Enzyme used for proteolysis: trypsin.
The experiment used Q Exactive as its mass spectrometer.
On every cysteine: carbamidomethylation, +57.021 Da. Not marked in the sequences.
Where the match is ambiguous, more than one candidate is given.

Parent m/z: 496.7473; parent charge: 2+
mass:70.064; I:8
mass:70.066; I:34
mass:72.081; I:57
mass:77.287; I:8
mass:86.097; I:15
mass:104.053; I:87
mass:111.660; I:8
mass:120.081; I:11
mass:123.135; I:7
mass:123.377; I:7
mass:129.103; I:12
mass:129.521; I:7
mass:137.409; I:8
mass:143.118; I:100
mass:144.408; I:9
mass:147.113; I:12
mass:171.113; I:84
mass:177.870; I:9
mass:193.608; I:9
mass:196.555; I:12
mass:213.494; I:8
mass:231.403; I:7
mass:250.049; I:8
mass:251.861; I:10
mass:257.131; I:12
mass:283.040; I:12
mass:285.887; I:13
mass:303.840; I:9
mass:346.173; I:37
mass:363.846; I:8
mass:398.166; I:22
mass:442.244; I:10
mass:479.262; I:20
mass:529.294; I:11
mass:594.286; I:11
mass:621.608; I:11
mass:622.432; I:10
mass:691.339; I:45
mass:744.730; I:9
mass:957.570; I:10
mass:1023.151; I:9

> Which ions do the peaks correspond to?
147.113 = y1, 479.262 = y4, 594.286 = y5, 691.339 = y6, 346.173 = y6++, 171.113 = b2, 129.103 = y1-H2O, 143.118 = a2, 398.166 = internal PDGQ, 70.066 = Imm-P, 72.081 = Imm-V, 104.053 = Imm-M, 120.081 = Imm-F

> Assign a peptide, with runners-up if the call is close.
- AVMPDGQFK	0.99

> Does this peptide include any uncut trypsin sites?
There are none.

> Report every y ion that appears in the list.
y1, y4, y5 and y6.